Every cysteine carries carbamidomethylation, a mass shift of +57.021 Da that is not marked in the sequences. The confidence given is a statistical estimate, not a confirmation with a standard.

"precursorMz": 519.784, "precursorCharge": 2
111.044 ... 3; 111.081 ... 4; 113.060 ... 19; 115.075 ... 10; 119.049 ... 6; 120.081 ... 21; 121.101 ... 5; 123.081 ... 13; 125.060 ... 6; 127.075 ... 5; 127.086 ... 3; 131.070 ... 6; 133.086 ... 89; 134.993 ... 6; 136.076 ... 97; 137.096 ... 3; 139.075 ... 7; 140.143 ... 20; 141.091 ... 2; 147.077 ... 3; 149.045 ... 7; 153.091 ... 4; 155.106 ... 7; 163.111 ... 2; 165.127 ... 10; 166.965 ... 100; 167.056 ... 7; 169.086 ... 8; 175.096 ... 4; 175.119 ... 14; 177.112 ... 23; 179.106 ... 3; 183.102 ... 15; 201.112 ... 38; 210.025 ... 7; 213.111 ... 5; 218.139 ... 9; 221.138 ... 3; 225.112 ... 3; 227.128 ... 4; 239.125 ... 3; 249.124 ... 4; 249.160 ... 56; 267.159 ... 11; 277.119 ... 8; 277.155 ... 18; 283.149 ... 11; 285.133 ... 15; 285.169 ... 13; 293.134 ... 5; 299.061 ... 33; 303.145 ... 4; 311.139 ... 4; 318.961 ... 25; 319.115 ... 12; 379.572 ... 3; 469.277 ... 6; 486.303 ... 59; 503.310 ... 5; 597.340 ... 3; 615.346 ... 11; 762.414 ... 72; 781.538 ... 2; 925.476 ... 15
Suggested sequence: LYFEPLTR, very strong
Modifications: none | Formula: C50H75N11O13 | Calculated mass: 1037.5546 Da | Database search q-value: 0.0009 | Species: Synechococcus elongatus | Measured neutral mass: 1037.553 Da | Stretches of unproven order: P5-T7
Peak identities: 175.119 y1 +R, 486.303 y4 +PLT, 615.346 y5 +E, 762.414 y6 +F, 925.476 y7 +Y, 277.155 b2 +LY, 469.277 y4-NH3, 597.340 y5-H2O, 249.160 a2, 120.081 imm F, 136.076 imm Y

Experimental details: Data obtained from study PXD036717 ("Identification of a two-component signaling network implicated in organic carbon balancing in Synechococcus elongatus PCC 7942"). Sample organism: Synechococcus elongatus PCC 7942 = FACHB-805. Sample details: strain: PCC 7942; material: cells; genotype: sucrose export strain (CscB-SPS); extract: streptavidin-enriched biotinylated proteins; comparison: ManS-APEX2 bait versus parent strain without fusion. The enzyme used for digestion was trypsin. Mass spectrometer used: Q Exactive. Processing: isotope clusters collapsed and converted to charge 1; other peaks left as measured.